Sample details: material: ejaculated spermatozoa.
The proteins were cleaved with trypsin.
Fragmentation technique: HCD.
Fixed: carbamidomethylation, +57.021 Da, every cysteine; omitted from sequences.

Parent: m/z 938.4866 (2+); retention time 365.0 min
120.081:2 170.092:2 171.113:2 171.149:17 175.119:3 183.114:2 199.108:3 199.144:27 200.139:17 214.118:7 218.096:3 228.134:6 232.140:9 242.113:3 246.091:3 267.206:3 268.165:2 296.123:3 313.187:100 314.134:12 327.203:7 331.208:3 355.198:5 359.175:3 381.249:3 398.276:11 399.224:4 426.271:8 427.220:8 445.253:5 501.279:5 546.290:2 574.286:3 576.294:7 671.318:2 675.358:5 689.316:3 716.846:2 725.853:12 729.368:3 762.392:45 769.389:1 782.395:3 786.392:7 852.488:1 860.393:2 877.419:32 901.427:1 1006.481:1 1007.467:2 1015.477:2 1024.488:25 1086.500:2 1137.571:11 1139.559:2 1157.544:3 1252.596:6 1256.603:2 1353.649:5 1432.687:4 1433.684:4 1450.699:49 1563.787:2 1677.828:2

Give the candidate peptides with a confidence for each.
VVNLPTDLFN(deam)SVMNVGR
Confidence in the match: confident, 99%

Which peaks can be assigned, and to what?
immonium F = 120.081, int(PT-CO) = 171.113, a2 = 171.149, y1 = 175.119, int(PT) = 199.108, b2 = 199.144, int(NL-CO) = 200.139, int(VN) = 214.118, int(MN-CO) = 218.096, int(NL) = 228.134, y2 = 232.140, int(MN) = 246.091, int(PTD-H2O) = 296.123, b3 = 313.187, int(PTD) = 314.134, int(VNL) = 327.203, y3 = 331.208, a4 = 398.276, b4 = 426.271, int(LPTD) = 427.220, y4 = 445.253, int(PTDLF) = 574.286, y5 = 576.294, y6 = 675.358, int(PTDLFN(deam)) = 689.316, y13-H2O++ = 716.846, y13++ = 725.853, y7 = 762.392, y14++ = 782.395, b8 = 852.488, y8-NH3 = 860.393, y8 = 877.419, y9-H2O = 1006.481, y9-NH3 = 1007.467, y9 = 1024.488, y10 = 1137.571, y11 = 1252.596, y12 = 1353.649, y13-H2O = 1432.687, y13-NH3 = 1433.684, y13 = 1450.699, y14 = 1563.787, y15 = 1677.828

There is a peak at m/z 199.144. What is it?
m/z 199.144 = b2; the first 2 residues (VV), charge 1+.